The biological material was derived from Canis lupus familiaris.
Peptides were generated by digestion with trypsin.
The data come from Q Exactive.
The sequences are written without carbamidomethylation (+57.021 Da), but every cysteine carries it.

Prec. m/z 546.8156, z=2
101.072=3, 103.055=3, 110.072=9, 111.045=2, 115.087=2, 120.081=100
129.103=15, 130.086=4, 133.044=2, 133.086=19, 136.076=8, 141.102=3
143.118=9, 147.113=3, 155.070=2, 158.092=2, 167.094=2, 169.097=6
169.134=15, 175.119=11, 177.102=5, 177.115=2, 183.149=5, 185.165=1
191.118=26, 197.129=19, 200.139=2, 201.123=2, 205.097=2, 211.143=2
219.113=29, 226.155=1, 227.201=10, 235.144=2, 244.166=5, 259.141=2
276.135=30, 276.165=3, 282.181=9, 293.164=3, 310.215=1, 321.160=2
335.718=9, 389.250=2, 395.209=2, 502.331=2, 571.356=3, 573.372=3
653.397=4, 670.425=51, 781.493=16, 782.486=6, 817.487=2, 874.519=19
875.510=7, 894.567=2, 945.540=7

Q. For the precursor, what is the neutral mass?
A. It comes to 1091.617 Da, via (m/z − 1.00728) × 2.

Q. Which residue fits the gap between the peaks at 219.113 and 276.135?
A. With a residue mass of 57.021, glycine (G) matches the gap of 57.022.

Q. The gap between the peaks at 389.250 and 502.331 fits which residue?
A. Taking the difference yields 113.081, in agreement with leucine or isoleucine (L/I), residue mass 113.084.

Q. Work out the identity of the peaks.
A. y1 175.119, y2 276.165, y3 389.250, y4 502.331, y5 573.372, y6 670.425, y6++ 335.718, y7 817.487, y8 874.519, y9 945.540, b2 219.113, b3 276.135, y1-NH3 158.092, y2-NH3 259.141, y6-NH3 653.397, a2 191.118, internal PA-CO 141.102, internal PA 169.097, internal GF-CO 177.102, internal GF 205.097, internal PAL 282.181, F immonium 120.081

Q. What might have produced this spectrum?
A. FAGFPALITR
Probability: 99%
Competing matches: none

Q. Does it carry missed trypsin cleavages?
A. Zero missed sites.

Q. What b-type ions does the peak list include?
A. b2 and b3.